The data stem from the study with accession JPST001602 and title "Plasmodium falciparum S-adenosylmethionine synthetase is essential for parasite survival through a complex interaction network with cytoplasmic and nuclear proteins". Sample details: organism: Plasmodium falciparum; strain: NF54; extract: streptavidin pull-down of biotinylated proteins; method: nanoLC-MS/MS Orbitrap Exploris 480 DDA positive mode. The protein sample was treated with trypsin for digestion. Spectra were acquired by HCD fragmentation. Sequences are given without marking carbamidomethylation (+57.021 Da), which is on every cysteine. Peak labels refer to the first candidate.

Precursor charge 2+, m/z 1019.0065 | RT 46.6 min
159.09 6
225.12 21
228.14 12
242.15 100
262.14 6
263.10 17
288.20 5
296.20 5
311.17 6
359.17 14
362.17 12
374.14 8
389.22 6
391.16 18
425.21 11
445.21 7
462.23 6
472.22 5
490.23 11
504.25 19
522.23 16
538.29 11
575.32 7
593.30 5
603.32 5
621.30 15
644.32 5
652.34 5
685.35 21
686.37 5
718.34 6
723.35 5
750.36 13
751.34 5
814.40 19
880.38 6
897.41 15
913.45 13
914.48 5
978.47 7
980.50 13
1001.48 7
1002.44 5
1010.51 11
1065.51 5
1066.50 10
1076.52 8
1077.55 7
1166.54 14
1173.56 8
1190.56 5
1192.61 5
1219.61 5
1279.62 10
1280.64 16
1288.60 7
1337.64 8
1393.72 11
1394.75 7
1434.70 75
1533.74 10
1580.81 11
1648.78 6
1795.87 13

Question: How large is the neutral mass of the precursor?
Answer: Evaluating 2 × (m/z − 1.00728) gives 2035.998 Da.

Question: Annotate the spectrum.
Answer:
262.14  y2 +DK
425.21  y3 +Y
538.29  y4 +L
685.35  y5 +F
814.40  y6 +E
913.45  y7 +V
1076.52  y8 +Y
1190.56  y9 +N
1337.64  y10 +F
1434.70  y11 +P
1533.74  y12 +V
1648.78  y13 +D
1795.87  y14 +F
242.15  b2 +IQ
389.22  b3 +F
504.25  b4 +D
603.32  b5 +V
1173.56  y9-NH3
225.12  b2-NH3
575.32  a5
1010.51  precursor-NH3²⁺
263.10  int. FD
359.17  int. PFN
362.17  int. FDV
391.16  int. QFD
490.23  int. QFDV
522.23  int. PFNY
621.30  int. PFNYV

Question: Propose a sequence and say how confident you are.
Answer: IQFDVPFNYVEFLYDK
Confidence: firm, 99%